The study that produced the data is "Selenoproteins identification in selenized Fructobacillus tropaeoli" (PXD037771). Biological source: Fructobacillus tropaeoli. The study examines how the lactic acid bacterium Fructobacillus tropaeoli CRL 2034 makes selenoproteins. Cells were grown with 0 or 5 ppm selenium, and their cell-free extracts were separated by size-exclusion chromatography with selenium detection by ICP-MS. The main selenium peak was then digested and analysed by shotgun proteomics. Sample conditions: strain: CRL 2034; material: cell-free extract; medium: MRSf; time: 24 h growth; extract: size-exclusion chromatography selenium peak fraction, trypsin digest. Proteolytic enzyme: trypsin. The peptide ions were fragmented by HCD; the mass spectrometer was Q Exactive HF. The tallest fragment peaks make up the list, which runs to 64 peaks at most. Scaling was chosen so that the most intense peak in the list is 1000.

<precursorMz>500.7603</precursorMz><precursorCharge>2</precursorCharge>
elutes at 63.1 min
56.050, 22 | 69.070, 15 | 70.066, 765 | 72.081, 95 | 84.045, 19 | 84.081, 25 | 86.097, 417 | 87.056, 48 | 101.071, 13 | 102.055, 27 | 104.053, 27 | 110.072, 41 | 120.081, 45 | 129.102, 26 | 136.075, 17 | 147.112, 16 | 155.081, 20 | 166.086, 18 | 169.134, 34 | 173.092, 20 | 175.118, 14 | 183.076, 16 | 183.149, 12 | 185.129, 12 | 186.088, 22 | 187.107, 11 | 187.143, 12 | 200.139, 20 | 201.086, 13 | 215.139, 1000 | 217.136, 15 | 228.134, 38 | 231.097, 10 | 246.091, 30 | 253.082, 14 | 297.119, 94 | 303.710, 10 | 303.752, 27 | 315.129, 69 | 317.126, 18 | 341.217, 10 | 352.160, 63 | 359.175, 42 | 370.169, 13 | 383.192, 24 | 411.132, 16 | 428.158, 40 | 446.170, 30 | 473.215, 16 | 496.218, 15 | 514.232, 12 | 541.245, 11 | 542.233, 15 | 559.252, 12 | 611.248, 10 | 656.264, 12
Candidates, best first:
1. EANMLNIPV - 0.95
Chemical formula: C43H73N11O14S | Precursor mass error: +0.1 ppm | Share of listed intensity explained: 83% | Backbone bonds with an ion: 5 of 8 | Organism: Fructobacillus tropaeoli | Precursor neutral mass: 999.506 Da | Order not fixed by the main ion series: E1-A2, N6-I7, P8-V9
Peak assignments: y2 = 215.139, b2 = 201.086, b3 = 315.129, b4 = 446.170, b5 = 559.252, b2-H2O = 183.076, b3-H2O = 297.119, b4-H2O = 428.158, b5-H2O = 541.245, b6-NH3 = 656.264, a1 = 102.055, a2 = 173.092, internal AN = 186.088, internal LN-CO = 200.139, internal LN = 228.134, internal NM = 246.091, internal ANM = 317.126, internal LNI = 341.217, internal NML = 359.175, internal NMLN = 473.215, P immonium = 70.066, V immonium = 72.081, E-H2O immonium = 84.045, L/I immonium = 86.097, N immonium = 87.056, M immonium = 104.053